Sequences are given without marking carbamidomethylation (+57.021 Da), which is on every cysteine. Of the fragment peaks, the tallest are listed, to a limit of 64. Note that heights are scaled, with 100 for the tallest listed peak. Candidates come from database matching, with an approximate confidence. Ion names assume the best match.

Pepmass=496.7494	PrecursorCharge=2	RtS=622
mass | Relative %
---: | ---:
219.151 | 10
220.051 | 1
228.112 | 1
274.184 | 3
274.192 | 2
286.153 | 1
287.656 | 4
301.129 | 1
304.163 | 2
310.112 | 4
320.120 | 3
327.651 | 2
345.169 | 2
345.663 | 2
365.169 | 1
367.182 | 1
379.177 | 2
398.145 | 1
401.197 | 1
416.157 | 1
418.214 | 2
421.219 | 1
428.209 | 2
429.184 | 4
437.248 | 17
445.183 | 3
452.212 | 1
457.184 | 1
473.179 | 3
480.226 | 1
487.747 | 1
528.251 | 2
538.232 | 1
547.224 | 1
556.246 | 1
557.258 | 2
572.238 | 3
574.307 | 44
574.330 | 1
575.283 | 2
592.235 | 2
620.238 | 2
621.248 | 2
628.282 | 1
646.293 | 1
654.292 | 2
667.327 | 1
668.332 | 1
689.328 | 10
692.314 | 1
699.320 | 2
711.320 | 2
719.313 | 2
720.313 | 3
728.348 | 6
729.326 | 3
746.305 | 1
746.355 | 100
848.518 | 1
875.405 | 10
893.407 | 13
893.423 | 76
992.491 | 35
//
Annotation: 219.151 -> a2; 274.184 -> y2; 286.153 -> b3-H2O; 287.656 -> y4²⁺; 301.129 -> int HY; 304.163 -> b3; 310.112 -> int GDH; 320.120 -> int FGD; 345.169 -> y5²⁺; 365.169 -> y6-NH3²⁺; 437.248 -> y3; 487.747 -> prec-H2O²⁺; 528.251 -> a5; 538.232 -> b5-H2O; 556.246 -> b5; 574.307 -> y4; 689.328 -> y5; 719.313 -> b6; 728.348 -> y6-H2O; 729.326 -> y6-NH3; 746.355 -> y6; 875.405 -> y7-H2O; 893.423 -> y7; 992.491 -> prec
ID: VFGDHYVR
Estimated probability: 0.99
Lower-ranked matches: -
PTMs: none
Elemental formula: C46H65N13O12
Theoretical neutral mass: 991.4876 Da
Protein match: D-alanyl-D-alanine dipeptidase (Amuc_1627, B2UM03)
Order taken from the database: V7-R8

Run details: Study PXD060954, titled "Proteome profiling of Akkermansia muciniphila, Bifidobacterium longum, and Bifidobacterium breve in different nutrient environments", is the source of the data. Organism(s): Akkermansia muciniphila ATCC BAA-835. Protease for the digest: trypsin. Instrument for these spectra: timsTOF Pro.